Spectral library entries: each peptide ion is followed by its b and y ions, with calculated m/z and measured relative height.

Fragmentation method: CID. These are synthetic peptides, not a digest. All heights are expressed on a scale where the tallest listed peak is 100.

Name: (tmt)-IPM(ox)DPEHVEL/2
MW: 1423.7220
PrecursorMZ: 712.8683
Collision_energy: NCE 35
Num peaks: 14
343.254 9 b1
360.213 1 y3
497.272 6 y4
533.265 74 b7^2+
541.745 1 y9^2+
582.800 74 b8^2+
587.342 2 b3
626.314 2 y5
647.321 100 b9^2+
702.369 37 b4
723.367 23 y6
928.465 12 b6
1065.524 4 b7
1082.482 10 y9

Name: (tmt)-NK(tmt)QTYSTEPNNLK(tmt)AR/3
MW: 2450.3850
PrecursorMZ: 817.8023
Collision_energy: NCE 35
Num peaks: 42
246.156 1 y2
302.211 1 y3^2+
344.213 3 b1
351.239 3 b2^2+
358.753 3 y4^2+
415.268 9 b3^2+
415.774 1 y5^2+
465.792 13 b4^2+
521.322 94 y7^2+
547.324 22 b5^2+
585.843 10 y8^2+
590.840 21 b6^2+
603.414 9 y3
636.367 6 y9^2+
641.364 24 b7^2+
679.883 7 y10^2+
701.471 9 b2
705.885 100 b8^2+
716.498 7 y4
754.411 19 b9^2+
761.415 15 y11^2+
829.530 4 b3
830.541 9 y5
868.454 9 b11^2+
875.968 6 y13^2+
924.996 4 b12^2+
930.577 6 b4
944.584 6 y6
1041.637 75 y7
1054.597 12 y14^2+
1093.641 4 b5
1103.625 18 b13^2+
1139.144 42 b14^2+
1170.679 7 y8
1180.673 4 b6
1271.727 6 y9
1281.720 6 b7
1358.759 7 y10
1410.763 34 b8
1521.822 3 y11
1621.859 1 b10
1622.870 3 y12

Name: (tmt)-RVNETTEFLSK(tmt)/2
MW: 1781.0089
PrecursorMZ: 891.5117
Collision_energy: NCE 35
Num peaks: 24
376.276 45 y1
386.271 23 b1
463.308 68 y2
485.340 9 b2
530.285 9 b7^2+
576.392 36 y3
599.383 25 b3
603.819 11 b8^2+
660.361 7 b9^2+
703.878 11 b10^2+
723.460 100 y4
728.425 71 b4
829.473 9 b5
852.503 38 y5
930.521 9 b6
953.551 21 y6
1054.598 73 y7
1059.563 82 b7
1183.641 14 y8
1206.632 27 b8
1297.684 18 y9
1319.716 39 b9
1396.752 36 y10
1406.748 21 b10

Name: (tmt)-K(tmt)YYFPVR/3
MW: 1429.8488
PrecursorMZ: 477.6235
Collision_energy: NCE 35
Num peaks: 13
175.119 19 y1
294.218 8 b1^2+
371.240 4 y3
375.749 9 b2^2+
457.281 38 b3^2+
518.309 8 y4
530.815 100 b4^2+
579.342 20 b5^2+
587.428 1 b1
628.876 82 b6^2+
681.372 6 y5
844.435 6 y6
1060.623 3 b4

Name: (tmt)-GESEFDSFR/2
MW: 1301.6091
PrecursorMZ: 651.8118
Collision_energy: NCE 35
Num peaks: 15
287.192 2 b1
322.187 2 y2
409.219 81 y3
416.234 9 b2
503.266 3 b3
524.246 2 y4
632.309 21 b4
671.315 13 y5
779.377 7 b5
800.357 2 y6
887.389 9 y7
894.404 100 b6
981.436 12 b7
1016.432 1 y8
1128.505 7 b8

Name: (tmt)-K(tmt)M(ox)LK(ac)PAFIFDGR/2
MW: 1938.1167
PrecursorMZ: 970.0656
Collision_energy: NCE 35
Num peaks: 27
347.167 2 y3
377.698 6 y6^2+
494.236 8 y4
546.795 4 y9^2+
587.428 44 b1
593.375 5 b6^2+
607.320 9 y5
666.909 5 b7^2+
723.451 13 b8^2+
734.464 5 b2
754.388 13 y6
796.986 6 b9^2+
825.425 5 y7
847.548 15 b3
854.499 31 b10^2+
922.478 90 y8
1017.653 61 b4
1092.584 20 y9
1114.706 2 b5
1185.743 6 b6
1205.668 15 y10
1332.811 14 b7
1352.703 22 y11
1445.896 10 b8
1592.964 4 b9
1707.991 100 b10
1765.012 6 b11

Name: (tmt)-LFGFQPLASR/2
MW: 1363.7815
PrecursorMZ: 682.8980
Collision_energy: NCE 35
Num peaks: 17
262.151 2 y2
333.188 4 y3
343.254 49 b1
446.272 2 y4
490.323 28 b2
543.325 31 y5
547.344 23 b3
671.383 8 y6
694.413 18 b4
818.452 13 y7
822.471 82 b5
875.473 50 y8
919.524 1 b6
1022.542 100 y9
1032.608 17 b7
1103.645 15 b8
1190.677 14 b9

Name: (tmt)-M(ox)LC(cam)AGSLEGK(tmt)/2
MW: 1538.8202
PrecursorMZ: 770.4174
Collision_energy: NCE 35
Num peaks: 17
376.276 12 y1
377.206 29 b1
433.297 100 y2
490.290 11 b2
562.340 36 y3
650.320 16 b3
675.424 24 y4
721.357 23 b4
778.379 4 b5
819.477 53 y6
865.411 15 b6
890.514 42 y7
978.495 12 b7
1050.545 58 y8
1107.538 49 b8
1163.629 47 y9
1164.559 27 b9